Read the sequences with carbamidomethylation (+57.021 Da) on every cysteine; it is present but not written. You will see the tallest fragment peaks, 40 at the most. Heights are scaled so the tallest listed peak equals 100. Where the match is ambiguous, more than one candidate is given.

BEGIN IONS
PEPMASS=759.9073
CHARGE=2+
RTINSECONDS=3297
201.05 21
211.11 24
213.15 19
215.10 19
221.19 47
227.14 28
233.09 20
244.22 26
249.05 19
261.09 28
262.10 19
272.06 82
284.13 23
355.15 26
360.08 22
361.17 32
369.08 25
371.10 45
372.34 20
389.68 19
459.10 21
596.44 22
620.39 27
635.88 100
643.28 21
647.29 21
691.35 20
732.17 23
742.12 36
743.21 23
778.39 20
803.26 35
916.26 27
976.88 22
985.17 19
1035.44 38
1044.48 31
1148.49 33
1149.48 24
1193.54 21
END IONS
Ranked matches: {"DGVVIFEGEVDVLK": 0.60}
Neutral mass: 1517.800 Da
Fragment assignments:
a3 244.22
b3 272.06
b4 371.10
y9 1035.44
y10 1148.49
y10 13C 1149.48

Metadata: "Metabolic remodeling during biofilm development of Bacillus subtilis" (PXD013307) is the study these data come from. The sample material stems from Bacillus subtilis subsp. subtilis NCIB 3610 = ATCC 6051 = DSM 10. Sample conditions: strain: NCIB 3610; material: pellicle biofilm cells; time: 28 h. The protein sample was treated with trypsin for digestion. Fragmentation method: HCD. Fragment tolerance: 0.5 m/z.